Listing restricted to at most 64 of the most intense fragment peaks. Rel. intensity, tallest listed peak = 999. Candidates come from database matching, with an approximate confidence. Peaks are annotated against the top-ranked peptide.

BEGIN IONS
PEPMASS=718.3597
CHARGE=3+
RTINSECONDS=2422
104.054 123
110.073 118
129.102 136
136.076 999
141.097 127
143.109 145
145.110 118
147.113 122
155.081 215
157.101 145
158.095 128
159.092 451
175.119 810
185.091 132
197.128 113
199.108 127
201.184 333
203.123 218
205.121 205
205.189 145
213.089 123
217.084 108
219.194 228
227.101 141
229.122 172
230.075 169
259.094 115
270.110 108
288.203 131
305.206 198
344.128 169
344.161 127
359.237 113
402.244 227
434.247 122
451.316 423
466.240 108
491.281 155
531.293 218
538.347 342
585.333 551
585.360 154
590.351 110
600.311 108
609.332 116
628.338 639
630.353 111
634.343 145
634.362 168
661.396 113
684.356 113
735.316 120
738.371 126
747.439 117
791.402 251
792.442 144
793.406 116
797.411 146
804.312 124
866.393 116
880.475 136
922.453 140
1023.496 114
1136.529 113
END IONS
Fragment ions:
175.119 y1+ +R
288.203 y2+ +L
359.237 y3+ +A
585.333 y5+ +PE
797.411 y7+ +PD
491.281 b1+ +(itraq8)-W
590.351 b2+ +V
158.095 y1-NH3+
136.076 imm. Y
159.092 imm. W
ID: (itraq8)-WVSNYTDSVPDPEALR
Confidence: 90%
PTMs: an iTRAQ 8-plex tag on the N-terminus
Formula: C89[13C]7H145N24[15N]O31
Precursor mass error: -7.9 ppm
Bonds covered: 7 of 15
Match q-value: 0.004
Protein match: RRM domain-containing protein (RRP7A, A0ABI7YLQ0)
Position in protein: 230-245

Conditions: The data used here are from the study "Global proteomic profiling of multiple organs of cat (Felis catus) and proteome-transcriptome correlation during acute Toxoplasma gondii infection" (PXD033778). The sample comes from Felis catus. Sample details: time: 7 days post-infection. Digestion enzyme: trypsin. Spectrometer: TripleTOF 5600.